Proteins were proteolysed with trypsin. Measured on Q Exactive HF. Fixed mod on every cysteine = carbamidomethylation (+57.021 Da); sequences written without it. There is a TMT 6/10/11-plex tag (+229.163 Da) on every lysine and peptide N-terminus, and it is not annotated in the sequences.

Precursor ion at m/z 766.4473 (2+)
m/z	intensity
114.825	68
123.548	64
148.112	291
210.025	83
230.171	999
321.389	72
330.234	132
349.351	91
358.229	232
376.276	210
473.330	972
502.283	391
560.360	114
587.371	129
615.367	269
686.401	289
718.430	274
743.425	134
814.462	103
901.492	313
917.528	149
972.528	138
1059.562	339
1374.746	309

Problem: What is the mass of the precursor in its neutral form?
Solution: Computed: 1530.880 Da. Method: (m/z − 1.00728) × 2.

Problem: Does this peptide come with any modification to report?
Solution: No, nothing to report.

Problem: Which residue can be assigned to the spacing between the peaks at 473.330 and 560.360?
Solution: gap=87.030; residue=serine (S); residue mass=87.032

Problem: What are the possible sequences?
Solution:
- GAGSIAGASASPK | firm, 99%

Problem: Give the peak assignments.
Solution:
mz,ion
230.171,cleaved tag
473.330,y2
502.283,b4
1059.562,b11
901.492,b9
686.401,b6
718.430,y5
615.367,b5
358.229,b2
376.276,y1
917.528,y8
972.528,b10
743.425,b7
330.234,a2
587.371,a5
560.360,y3
814.462,b8

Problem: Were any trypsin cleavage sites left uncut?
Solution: None.

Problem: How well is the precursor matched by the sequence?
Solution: The theoretical value, m/z 766.4459, yields a relative error of +1.9 ppm.